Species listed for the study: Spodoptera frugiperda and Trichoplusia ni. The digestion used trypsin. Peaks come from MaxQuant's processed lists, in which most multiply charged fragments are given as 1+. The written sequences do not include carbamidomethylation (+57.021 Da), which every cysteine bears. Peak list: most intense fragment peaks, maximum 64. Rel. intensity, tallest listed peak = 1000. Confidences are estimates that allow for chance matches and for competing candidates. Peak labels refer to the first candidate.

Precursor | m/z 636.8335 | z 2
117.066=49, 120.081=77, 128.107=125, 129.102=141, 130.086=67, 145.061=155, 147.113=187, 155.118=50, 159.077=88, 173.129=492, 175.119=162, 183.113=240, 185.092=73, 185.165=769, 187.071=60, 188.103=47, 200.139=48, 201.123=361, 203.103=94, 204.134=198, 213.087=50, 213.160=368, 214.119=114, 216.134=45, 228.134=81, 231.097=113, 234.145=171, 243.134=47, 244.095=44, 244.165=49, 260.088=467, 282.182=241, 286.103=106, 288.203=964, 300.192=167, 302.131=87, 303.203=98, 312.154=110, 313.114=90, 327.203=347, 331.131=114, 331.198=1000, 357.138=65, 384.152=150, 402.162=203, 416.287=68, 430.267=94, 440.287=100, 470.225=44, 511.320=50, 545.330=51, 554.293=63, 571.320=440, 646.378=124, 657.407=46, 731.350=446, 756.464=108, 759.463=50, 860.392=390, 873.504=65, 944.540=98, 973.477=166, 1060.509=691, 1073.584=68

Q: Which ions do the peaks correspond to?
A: 288.203 [y2], 185.165 [a2], 1060.509 [y9], 173.129 [int(LS-CO)], 731.350 [y6], 571.320 [y5], 860.392 [y7], 213.160 [b2], 201.123 [int(LS)], 282.182 [b3-H2O], 183.113 [int(LS-H2O)], 300.192 [b3], 973.477 [y8], 175.119 [y1], 159.077 [int(AD-CO)], 554.293 [y5-NH3], 187.071 [int(AD)], 243.134 [int(LE)]

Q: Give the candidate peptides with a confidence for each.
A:
#1 VLSLECPADLR, probability 0.99

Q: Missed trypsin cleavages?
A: Zero.